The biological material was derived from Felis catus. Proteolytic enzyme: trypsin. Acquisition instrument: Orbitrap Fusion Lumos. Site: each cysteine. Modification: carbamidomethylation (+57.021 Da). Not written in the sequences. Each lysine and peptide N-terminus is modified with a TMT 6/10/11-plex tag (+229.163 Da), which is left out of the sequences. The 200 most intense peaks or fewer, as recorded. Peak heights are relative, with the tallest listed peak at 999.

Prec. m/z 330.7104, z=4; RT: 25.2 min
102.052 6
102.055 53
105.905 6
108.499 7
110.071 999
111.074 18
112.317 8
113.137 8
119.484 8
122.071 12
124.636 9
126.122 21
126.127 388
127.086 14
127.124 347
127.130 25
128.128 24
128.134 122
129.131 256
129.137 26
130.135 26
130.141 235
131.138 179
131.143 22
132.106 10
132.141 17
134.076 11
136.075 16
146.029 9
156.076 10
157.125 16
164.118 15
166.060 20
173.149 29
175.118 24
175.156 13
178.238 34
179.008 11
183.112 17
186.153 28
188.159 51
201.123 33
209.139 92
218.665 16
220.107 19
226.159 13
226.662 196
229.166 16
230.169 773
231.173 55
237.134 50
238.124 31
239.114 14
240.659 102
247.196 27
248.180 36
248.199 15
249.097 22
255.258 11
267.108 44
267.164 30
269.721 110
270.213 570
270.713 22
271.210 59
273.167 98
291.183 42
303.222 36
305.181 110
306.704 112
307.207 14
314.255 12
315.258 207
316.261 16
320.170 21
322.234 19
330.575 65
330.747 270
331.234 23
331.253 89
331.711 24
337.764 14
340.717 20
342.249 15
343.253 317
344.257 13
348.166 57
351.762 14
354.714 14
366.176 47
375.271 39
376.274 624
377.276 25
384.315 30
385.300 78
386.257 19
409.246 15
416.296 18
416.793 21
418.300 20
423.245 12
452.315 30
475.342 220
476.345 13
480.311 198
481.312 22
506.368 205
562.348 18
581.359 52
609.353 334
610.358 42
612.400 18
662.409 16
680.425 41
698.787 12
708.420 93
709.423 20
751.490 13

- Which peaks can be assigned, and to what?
  y1 +K at 376.274, y2 +V at 475.342, y3 +H at 612.400, y3++ at 306.704, b1 +I at 343.253, b2 +H at 480.311, b2++ at 240.659, b3 +E at 609.353, b3++ at 305.181, b4 +V at 708.420, b4++ at 354.714, b5++ +H at 423.245, a1 at 315.258, a2 at 452.315, a3 at 581.359, a4 at 680.425, internal-VH-CO at 209.139, internal-VH at 237.134, internal-HE-CO at 239.114, internal-HE-H2O at 249.097, internal-HE at 267.108, internal-HEV-H2O at 348.166, internal-HEV at 366.176, imm E at 102.055, imm H at 110.071, whole tag at 230.169, reporter ion at 126.122, reporter ion at 126.127, reporter ion at 127.124, reporter ion at 127.130, reporter ion at 128.128, reporter ion at 128.134, reporter ion at 129.131, reporter ion at 129.137, reporter ion at 130.135, reporter ion at 130.141, reporter ion at 131.138, reporter ion at 131.143, imm H iso1 at 111.074, reporter ion iso1 at 132.141, whole tag iso1 at 231.173, y3++ iso1 at 307.207, a1 iso1 at 316.261, b1 iso1 at 344.257, y1 iso1 at 377.276, y2 iso1 at 476.345, b2 iso1 at 481.312, b3 iso1 at 610.358, b4 iso1 at 709.423

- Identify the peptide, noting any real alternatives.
    IHEVHVK (high)

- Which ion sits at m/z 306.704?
  The ion y3++ accounts for m/z 306.704: the last 3 residues (HVK), charge 2+.

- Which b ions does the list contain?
  b1, b2, b3, b4 and b5.

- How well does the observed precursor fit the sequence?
  Since the calculated m/z is 330.7105, the error works out to -0.2 ppm.